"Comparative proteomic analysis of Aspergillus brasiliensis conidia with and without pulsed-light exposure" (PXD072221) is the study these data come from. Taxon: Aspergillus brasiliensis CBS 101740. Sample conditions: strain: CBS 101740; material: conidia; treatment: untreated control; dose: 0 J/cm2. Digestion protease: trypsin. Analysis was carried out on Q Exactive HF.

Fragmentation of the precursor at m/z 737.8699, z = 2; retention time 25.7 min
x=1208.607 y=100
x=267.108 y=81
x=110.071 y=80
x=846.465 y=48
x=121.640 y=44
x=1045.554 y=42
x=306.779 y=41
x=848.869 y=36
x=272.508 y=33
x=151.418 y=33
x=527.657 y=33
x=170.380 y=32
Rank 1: HEYAQTATDVIAR
How sure: 90%
PTMs: none | Chemical formula: C63H99N19O22 | Calculated monoisotopic mass: 1473.7212 Da | Matched intensity: 58% | Bond coverage: 3 of 12 | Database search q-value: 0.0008 | Stretches of unproven order: H1-E2, A4-Q5, T6-R13
Peak labels: 110.07 -> immonium H, 267.11 -> b2, 846.47 -> y8, 1045.55 -> y10, 1208.61 -> y11